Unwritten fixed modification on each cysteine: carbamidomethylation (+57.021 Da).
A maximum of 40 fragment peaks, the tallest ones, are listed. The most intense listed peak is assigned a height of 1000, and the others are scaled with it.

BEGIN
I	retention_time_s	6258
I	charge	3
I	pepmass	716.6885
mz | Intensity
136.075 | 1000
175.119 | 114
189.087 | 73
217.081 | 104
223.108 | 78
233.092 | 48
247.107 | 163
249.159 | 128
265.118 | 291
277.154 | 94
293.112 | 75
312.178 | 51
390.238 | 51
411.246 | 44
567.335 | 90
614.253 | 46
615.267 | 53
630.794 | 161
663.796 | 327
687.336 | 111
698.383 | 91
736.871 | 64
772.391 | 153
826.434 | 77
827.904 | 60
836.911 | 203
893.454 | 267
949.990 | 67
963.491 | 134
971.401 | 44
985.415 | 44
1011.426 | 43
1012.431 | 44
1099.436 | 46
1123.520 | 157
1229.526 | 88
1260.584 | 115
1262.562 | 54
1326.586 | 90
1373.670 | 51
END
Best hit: YILLVGYPPFWDEDQHR
Est. probability: 90%
Calculated monoisotopic mass: 2147.0476 Da
Mass error: -1.8 ppm
Share of listed intensity explained: 41%
Bond coverage: 7 of 16
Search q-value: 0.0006
Peptide ends: one end was not made by the enzyme
Residues whose order the peaks leave open: Y1-I2, L4-Y7, P9-F10, W11-Q15
Peak annotations: {"136.075": "imm Y", "175.119": "y1", "249.159": "a2", "277.154": "b2", "312.178": "y2", "390.238": "b3", "615.267": "y9²⁺", "663.796": "y10²⁺", "985.415": "y7", "1229.526": "y9", "1326.586": "y10"}

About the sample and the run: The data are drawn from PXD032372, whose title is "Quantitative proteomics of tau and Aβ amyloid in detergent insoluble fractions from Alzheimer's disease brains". Sample: Homo sapiens. Recorded for this sample: material: frontal cortex; clinical group: Alzheimer's disease. Proteolysis was carried out with trypsin. The instrument was Orbitrap Eclipse, and the fragmentation method was HCD.